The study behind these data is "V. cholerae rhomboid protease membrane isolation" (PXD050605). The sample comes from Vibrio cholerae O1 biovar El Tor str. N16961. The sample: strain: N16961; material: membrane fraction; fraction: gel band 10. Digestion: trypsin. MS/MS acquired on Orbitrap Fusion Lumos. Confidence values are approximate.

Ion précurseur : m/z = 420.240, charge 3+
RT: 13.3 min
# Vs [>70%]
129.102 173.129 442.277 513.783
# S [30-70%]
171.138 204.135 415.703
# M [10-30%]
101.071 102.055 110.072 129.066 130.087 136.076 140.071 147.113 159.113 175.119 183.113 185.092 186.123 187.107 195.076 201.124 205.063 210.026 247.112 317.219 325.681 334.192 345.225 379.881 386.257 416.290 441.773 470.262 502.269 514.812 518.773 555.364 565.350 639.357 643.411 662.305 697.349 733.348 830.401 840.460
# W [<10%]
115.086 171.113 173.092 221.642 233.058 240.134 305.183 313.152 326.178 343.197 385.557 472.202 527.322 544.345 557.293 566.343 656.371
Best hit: ETGAEKVQVIGK, secure
Molecular formula: C54H95N15O19 | Theoretical neutral mass: 1257.6929 Da | Cleavages seen: 8 of 11 | Protein match: CRM domain-containing protein (VC_0635, Q9KU88) | Measured neutral mass: 1257.698 Da | Order not fixed by the main ion series: E1-T2, G3-E5
Peaks accounted for: 147.113 is y1, 204.135 is y2, 317.219 is y3, 159.113 is y3 2+, 416.290 is y4, 544.345 is y5, 643.411 is y6, 386.257 is y7 2+, 514.812 is y10 2+, 129.102 is y1-H2O, 130.087 is y1-NH3, 186.123 is y2-H2O, 187.107 is y2-NH3, 527.322 is y5-NH3, 441.773 is y8-H2O 2+, 697.349 is b7-H2O, 102.055 is a1, 101.071 is immonium Q